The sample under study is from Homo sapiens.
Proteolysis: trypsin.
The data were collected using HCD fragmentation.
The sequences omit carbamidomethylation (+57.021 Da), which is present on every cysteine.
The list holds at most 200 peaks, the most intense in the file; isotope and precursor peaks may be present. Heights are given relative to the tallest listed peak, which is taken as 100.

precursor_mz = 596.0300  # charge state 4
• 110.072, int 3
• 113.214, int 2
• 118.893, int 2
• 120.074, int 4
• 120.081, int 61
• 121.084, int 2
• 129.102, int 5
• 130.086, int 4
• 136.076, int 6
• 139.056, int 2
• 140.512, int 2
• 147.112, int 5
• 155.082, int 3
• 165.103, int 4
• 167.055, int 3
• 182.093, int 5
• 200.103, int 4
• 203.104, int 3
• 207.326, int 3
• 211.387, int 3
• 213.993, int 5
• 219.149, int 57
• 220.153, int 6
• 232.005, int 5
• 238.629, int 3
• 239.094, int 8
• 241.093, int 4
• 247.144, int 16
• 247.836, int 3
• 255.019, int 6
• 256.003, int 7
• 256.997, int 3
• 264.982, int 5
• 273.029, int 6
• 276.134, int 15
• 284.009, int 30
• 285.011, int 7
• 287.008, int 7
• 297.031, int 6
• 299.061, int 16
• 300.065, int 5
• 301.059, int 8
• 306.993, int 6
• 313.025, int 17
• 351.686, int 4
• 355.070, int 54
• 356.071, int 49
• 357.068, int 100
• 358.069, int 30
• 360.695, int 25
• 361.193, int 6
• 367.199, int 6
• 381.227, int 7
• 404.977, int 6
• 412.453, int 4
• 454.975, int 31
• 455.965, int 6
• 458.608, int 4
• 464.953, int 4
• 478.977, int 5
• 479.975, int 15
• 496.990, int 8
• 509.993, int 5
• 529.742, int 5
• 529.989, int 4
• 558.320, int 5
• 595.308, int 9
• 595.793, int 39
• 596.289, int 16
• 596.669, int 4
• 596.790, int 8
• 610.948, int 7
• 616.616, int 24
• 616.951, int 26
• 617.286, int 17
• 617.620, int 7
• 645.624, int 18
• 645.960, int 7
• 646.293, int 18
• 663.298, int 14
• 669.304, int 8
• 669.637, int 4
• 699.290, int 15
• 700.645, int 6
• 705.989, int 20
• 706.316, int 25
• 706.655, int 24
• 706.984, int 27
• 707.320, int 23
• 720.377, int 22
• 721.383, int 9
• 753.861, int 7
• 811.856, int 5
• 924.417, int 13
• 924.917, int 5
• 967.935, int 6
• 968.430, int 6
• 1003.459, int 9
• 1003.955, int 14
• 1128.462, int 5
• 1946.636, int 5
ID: VFQASPEDHEKYGGDPQNPHK isolated at M+1 (highly likely, 90%)
Modified residues: none
Theoretical neutral mass: 2379.0880 Da
Explained intensity: 33%
Measured neutral mass: 2380.091 Da (M+1 peak)
Order taken from the database: V1-F2, P6-D8, H9-D15, P16-N18, P19-H20
Annotation: 120.081: Imm-F; 219.149: a2; 616.951: y16+++ M+1; 360.695: y6++; 616.616: y16+++; 720.377: y6; 645.624: y17+++; 617.286: y16+++ M+2; 247.144: b2; 1003.955: y18++ M+1; 924.417: y16++; 721.383: y6 M+1; 1003.459: y18++; 669.304: y18+++; 753.861: y13++; 381.227: y3; 617.620: y16+++ M+3; 645.960: y17+++ M+1; 361.193: y6++ M+1; 220.153: a2 M+1; 136.076: Imm-Y; 968.430: y17++ M+1; 967.935: y17++; 924.917: y16++ M+1; 147.112: y1; 129.102: y1-H2O; 669.637: y18+++ M+1; 130.086: y1-NH3; 110.072: Imm-H; 121.084: Imm-F M+1